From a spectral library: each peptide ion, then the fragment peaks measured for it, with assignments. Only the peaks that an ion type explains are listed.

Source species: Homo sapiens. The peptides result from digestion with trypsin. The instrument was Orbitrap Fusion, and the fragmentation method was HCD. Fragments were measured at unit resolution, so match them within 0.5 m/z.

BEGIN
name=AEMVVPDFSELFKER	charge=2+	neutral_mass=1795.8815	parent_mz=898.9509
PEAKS
175.08;897 (y1)
201.06;2125 (b2)
332.14;3464 (b3)
403.24;1626 (a4)
431.22;3557 (b4)
432.23;1190 (y3)
502.26;772 (a5)
530.34;978 (b5)
634.45;1803 (y10++)
684.11;1082 (y11++)
714.45;673 (a7)
1055.55;1298 (y8)
1170.58;975 (y9)
1171.73;757 (y9 isotope)
1267.63;10000 (y10)
1268.60;6313 (y10 isotope)
1366.68;1866 (y11)
1367.65;897 (y11 isotope)
END
Reliability: 99%